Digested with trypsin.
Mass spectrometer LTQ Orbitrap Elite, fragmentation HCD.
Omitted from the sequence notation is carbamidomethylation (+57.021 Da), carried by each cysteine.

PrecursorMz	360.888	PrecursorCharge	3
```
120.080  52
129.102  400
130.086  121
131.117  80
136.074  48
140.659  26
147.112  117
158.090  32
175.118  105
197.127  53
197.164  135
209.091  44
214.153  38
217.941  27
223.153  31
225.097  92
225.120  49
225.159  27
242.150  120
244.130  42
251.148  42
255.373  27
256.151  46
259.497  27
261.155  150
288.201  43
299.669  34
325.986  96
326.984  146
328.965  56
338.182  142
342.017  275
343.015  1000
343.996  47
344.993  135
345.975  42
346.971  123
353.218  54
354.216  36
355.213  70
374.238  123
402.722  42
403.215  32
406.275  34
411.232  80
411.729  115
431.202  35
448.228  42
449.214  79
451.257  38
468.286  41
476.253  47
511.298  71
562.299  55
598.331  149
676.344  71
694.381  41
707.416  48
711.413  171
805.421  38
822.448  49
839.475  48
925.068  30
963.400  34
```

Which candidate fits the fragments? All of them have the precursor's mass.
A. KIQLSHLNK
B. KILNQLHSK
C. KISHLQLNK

Candidate A, KIQLSHLNK. The counts of b and y ions that match are 11 for A, 2 for B and 6 for C.

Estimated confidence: firm
Interpreted peaks:
129.102 y1-H2O
130.086 y1-NH3
147.112 y1
225.159 b2-NH3
244.130 y2-NH3
256.151 y4++
261.155 y2
299.669 y5++
338.182 int. LSH
353.218 b3-NH3
354.216 b6++
355.213 precursor-NH3+++
374.238 y3
411.232 y7-H2O++
411.729 y7-NH3++
511.298 y4
598.331 y5
694.381 y6-NH3
707.416 b6
711.413 y6
822.448 y7-NH3
839.475 y7